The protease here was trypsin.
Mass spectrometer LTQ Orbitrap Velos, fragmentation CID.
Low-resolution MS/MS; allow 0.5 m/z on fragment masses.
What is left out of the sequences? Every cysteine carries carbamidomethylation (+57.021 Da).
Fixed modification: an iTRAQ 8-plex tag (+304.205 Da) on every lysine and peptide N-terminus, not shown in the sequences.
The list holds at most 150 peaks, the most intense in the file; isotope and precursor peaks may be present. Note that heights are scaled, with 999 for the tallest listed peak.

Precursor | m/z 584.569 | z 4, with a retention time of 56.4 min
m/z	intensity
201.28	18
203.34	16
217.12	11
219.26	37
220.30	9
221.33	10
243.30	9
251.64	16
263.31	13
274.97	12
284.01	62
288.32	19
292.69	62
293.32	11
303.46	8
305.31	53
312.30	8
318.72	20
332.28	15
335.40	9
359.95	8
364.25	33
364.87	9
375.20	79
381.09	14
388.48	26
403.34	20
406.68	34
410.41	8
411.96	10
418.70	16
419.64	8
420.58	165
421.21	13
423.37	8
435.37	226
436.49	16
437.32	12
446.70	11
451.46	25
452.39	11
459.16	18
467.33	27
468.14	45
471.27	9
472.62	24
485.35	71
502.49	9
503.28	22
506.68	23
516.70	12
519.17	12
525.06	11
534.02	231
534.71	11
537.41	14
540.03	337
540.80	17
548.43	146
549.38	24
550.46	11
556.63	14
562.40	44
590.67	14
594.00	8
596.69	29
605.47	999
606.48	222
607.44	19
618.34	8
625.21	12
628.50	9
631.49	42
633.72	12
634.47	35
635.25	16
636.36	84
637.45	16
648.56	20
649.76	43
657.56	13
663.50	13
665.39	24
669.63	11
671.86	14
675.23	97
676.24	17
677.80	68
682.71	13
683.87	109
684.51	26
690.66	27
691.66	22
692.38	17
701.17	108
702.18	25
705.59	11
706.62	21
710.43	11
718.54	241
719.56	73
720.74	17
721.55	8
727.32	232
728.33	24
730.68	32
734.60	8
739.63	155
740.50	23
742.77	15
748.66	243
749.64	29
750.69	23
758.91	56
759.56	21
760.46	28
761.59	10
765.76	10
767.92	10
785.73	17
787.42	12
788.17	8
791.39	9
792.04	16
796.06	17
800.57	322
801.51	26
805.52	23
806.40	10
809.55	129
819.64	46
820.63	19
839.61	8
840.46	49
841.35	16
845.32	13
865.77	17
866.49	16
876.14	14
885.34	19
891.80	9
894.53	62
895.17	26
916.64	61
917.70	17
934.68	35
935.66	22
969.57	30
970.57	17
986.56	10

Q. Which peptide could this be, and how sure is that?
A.
1. DM[+15.9949]CLEKDTLGLFLR	confident

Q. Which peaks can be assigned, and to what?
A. {"605.47": "y5", "800.57": "b8-H2O++", "748.66": "y10++", "718.54": "y6", "727.32": "b3", "435.37": "y3", "606.48": "y5 M+1", "739.63": "y10-H2O++", "548.43": "y4", "809.55": "b8++", "683.87": "y9++", "675.23": "y9-H2O++", "719.56": "y6 M+1", "894.53": "b10++", "916.64": "y8-H2O", "758.91": "b7++", "840.46": "b4", "819.64": "y7", "934.68": "y8", "969.57": "b5", "728.33": "b3 M+1", "935.66": "y8 M+1", "820.63": "y7 M+1", "917.70": "y8-H2O M+1", "970.57": "b5 M+1", "841.35": "b4 M+1", "436.49": "y3 M+1"}